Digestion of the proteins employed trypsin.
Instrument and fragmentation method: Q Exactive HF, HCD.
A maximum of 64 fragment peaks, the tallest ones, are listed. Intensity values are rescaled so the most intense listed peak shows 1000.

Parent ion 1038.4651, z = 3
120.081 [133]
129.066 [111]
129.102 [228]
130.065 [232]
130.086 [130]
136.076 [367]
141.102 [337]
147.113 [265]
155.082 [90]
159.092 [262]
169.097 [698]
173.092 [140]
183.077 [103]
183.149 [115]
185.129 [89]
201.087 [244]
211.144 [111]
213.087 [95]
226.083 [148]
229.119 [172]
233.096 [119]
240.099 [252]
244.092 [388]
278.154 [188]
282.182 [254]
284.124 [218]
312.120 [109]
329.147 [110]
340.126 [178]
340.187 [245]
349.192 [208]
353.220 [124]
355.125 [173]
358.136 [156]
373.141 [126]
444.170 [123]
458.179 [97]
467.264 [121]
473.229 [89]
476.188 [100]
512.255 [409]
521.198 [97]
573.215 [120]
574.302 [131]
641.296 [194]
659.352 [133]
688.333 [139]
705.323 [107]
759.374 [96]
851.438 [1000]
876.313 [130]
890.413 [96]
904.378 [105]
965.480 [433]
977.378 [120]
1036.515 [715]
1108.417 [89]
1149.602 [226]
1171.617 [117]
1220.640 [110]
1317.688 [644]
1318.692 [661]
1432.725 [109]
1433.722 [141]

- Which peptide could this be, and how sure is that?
  ENNYEGWTMVEAEQDPAIANPLEYAMK (confidence 0.99)

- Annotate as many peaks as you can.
  y7 = 851.438, y9 = 1036.515, internal PA = 169.097, y12 iso1 = 1318.692, y12 = 1317.688, y8 = 965.480, y4 = 512.255, b2 = 244.092, immonium Y = 136.076, internal PA-28 = 141.102, y1 = 147.113, immonium W = 159.092, internal PAI = 282.182, internal PLE = 340.187, internal EA = 201.087, y1-18 = 129.102, y10 = 1149.602, internal DPA = 284.124, y3 = 349.192, y5 = 641.296, y2 = 278.154, b3-18 = 340.126, internal VE = 229.119, b3 = 358.136, b2-18 = 226.083, y13 iso1 = 1433.722, internal EA-28 = 173.092, y12(2+) = 659.352, y1-17 = 130.086, b7-17 = 876.313, internal PAIA = 353.220, internal AEQD = 444.170, internal PAIAN = 467.264, b8-17 = 977.378, internal TM = 233.096, internal PL-28 = 183.149, internal PL = 211.144, internal AEQ = 329.147, y11 = 1220.640, y13 = 1432.725, internal EA-18 = 183.077, b4 = 521.198, internal DP = 213.087, b9-17 = 1108.417, internal AI = 185.129

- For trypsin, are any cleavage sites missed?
  Count: 0.

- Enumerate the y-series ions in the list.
  y1, y2, y3, y4, y5, y7, y8, y9, y10, y11, y12 and y13.

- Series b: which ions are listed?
  b2, b3 and b4.

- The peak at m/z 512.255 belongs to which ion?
  m/z: 512.255 | Ion: y4 | Description: the last 4 residues (YAMK), charge 1+